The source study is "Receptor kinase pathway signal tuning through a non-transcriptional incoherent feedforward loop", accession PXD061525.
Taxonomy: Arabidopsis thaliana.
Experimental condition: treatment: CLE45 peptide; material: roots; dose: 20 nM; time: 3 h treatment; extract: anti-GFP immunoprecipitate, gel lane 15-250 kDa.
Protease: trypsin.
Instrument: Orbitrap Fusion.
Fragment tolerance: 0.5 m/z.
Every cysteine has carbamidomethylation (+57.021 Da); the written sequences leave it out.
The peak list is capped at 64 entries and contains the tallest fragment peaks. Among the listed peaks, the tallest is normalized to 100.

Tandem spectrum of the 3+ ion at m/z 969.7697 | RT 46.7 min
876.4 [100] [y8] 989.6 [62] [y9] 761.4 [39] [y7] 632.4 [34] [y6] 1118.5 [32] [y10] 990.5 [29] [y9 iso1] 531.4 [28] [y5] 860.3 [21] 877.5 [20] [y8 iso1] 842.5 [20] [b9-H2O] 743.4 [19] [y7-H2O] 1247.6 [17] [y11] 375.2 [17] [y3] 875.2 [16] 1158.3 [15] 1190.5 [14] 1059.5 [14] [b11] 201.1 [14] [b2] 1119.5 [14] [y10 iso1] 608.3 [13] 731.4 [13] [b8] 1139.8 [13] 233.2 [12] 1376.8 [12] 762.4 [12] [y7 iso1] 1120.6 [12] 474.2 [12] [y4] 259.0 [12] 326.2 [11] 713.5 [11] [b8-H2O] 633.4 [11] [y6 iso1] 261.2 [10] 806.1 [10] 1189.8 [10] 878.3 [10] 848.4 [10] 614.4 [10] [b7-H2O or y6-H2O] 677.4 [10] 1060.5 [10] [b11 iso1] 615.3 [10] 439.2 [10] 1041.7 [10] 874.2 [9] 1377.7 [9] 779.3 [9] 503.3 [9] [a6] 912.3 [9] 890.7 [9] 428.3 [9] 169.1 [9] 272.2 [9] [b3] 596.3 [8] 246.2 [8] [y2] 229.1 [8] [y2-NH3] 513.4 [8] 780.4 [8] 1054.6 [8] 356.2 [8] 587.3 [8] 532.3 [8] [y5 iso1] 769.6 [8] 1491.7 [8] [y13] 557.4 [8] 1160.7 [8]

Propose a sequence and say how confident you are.
AEASTATVEAQVEEDEEEIDETGVEAR (0.99)

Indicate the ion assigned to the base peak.
The peak at m/z 876.4 is the ion y8, which here means the last 8 residues (DETGVEAR), charge 1+.

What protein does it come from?
Nascent polypeptide-associated complex subunit alpha-like protein 2 (At3g49470, Q94JX9), residues 155 to 181; the same sequence is also encoded elsewhere (other genes: 2).

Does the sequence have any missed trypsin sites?
Zero missed sites.